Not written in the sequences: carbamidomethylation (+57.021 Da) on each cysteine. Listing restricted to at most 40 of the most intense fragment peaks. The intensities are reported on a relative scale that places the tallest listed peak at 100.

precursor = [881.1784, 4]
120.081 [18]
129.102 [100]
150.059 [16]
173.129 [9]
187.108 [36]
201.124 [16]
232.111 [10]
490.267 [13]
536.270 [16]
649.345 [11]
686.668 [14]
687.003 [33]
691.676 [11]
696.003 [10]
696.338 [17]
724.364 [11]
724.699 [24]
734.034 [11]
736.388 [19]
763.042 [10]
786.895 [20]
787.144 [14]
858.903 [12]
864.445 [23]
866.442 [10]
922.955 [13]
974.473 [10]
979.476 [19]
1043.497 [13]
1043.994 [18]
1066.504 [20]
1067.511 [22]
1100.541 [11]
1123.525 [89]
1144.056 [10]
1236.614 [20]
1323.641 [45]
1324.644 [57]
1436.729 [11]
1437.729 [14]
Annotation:
* 150.059 = y1 +M
* 536.270 = y4 +RMV
* 736.388 = y6 +SI
* 864.445 = y7 +Q
* 979.476 = y8 +D
* 1066.504 = y9 +S
* 1123.525 = y10 +G
* 1236.614 = y11 +L
* 1323.641 = y12 +S
* 1436.729 = y13 +I
* 490.267 = b4
* 1043.497 = b18++
* 696.003 = b18+++
* 187.108 = a2
* 173.129 = internal-IS-CO
* 201.124 = internal-IS
* 120.081 = immonium F
* 696.338 = b18+++ iso1
* 1043.994 = b18++ iso1
* 1067.511 = y9 iso1
* 1324.644 = y12 iso1
* 1437.729 = y13 iso1
Proposed peptide: DVKFFENRAN(deam)GQSKGFCVISLGSDQSIRMVM, 65% / DVKFFEN(deam)RANGQSKGFCVISLGSDQSIRMVM, 15% / DVKFFENR(cit)ANGQSKGFCVISLGSDQSIRMVM, 5%
Protein: Cleavage and polyadenylation specificity factor subunit 6 (LOC113500207, A0A7E5W943)
Residues: 114-144
Species: Trichoplusia ni
Observed mass: 3520.684 Da

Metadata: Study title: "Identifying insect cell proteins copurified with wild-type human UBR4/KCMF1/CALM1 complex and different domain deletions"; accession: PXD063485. Sampled organism(s): Trichoplusia ni. The sample: strain: High Five cells; material: purified recombinant human UBR4/KCMF1/CALM1 complex with copurified insect proteins; extract: HisTrap affinity and size-exclusion purification. Enzymatic digestion was performed using Asp-N. Setup: Orbitrap Exploris 480, HCD.